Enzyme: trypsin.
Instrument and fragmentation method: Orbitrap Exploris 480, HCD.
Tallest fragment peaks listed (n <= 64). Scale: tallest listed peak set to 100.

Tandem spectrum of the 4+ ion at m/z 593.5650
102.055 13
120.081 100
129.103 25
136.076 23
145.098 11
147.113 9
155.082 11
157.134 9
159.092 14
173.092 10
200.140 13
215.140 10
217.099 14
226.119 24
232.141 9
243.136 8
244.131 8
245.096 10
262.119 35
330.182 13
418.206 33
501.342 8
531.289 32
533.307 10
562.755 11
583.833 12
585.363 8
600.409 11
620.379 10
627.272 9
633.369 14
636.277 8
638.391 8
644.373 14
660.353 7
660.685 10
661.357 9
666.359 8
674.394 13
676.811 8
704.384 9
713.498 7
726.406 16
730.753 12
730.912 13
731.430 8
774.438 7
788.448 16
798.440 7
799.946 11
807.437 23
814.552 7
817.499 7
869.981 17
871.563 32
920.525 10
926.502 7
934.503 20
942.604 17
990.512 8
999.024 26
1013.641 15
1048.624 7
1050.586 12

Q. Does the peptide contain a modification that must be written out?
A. No modification to report.

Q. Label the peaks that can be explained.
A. 102.06 imm E, 120.08 imm F, 136.08 imm Y, 215.14 IE-CO internal, 232.14 y2, 243.14 IE internal, 245.10 b2-NH3, 262.12 b2, 418.21 y4, 531.29 y5, 644.37 y6, 674.39 y12++, 788.45 y14++, 807.44 y7, 869.98 y15++, 920.53 y8, 934.50 y16++, 990.51 y17-NH3++, 999.02 y17++, 1048.62 y9

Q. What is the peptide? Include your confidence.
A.
* FNIEEYDLGNKKIYLLGEGR (99%)

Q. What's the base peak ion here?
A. The signal at m/z 120.081 is annotated imm F: the immonium ion of phenylalanine.

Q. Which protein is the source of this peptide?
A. S-inosyl-L-homocysteine hydrolase (ahcY, Q6LYR8, Methanococcus maripaludis), residues 315 to 334.